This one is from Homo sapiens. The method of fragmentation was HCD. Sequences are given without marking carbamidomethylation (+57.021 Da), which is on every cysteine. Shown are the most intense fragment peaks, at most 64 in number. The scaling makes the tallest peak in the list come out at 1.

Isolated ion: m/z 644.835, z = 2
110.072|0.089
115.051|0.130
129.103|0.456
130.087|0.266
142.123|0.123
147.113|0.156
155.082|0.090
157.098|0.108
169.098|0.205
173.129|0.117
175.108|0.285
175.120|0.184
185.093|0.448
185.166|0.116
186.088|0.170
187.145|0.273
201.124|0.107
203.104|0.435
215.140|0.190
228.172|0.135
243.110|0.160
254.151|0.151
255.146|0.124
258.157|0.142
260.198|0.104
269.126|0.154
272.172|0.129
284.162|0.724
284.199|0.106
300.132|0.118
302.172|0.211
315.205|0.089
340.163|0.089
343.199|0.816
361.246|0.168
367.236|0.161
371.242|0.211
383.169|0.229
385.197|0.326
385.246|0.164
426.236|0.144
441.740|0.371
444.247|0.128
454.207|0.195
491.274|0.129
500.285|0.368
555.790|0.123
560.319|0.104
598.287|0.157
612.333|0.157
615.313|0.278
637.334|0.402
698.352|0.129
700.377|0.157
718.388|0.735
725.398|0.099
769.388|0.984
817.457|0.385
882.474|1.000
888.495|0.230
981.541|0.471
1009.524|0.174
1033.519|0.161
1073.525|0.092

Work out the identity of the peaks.
ion	m/z
y1	175.120
y5	560.319
y7	718.388
y8	817.457
y9	888.495
b1	115.051
b2	186.088
b3	243.110
b4	300.132
y2-H2O	258.157
y7-H2O	700.377
b5-H2O	383.169
b6-H2O	454.207

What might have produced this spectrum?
{"[Carbamyl]-AAGGTAVGTGLNTR": "near certain"}

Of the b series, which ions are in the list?
b1, b2, b3 and b4.

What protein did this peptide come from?
Fumarate hydratase, mitochondrial (FH, P07954), residues 273 to 286.